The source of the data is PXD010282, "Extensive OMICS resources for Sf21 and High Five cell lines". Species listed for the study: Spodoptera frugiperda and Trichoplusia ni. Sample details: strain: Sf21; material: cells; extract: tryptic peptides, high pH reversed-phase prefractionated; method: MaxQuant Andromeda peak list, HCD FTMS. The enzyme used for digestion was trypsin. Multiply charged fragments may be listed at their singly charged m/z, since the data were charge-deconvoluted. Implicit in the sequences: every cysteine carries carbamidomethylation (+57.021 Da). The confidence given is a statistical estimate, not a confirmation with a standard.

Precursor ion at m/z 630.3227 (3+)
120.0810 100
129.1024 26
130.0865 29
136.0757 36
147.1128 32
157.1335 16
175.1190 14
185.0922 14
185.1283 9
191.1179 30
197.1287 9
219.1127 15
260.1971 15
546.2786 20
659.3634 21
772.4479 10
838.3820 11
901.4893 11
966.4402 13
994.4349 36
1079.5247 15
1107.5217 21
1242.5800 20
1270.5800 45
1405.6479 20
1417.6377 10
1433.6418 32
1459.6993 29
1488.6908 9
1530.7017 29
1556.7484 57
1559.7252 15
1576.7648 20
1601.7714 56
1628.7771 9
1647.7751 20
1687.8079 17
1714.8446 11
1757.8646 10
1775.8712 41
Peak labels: 147.11: y1 +K; 260.20: y2 +L; 1576.76: y12; 1775.87: y14 +AQ; 185.13: b2 +IA; 994.43: b8; 1107.52: b9 +I; 1270.58: b10 +Y; 1433.64: b11 +Y; 1530.70: b12 +P; 129.10: y1-H2O; 130.09: y1-NH3; 1687.81: y13-NH3; 1757.86: y14-H2O; 157.13: a2; 966.44: a8; 1079.52: a9; 1242.58: a10; 1405.65: a11; 197.13: internal-PV; 136.08: Imm-Y
Suggested sequence: IAQLICEQIYYPVLK + a calcium ion in place of two protons (+37.947 Da) (site open)
Confidence: 0.90
Next best: -
Species: Spodoptera frugiperda | Observed mass: 1887.946 Da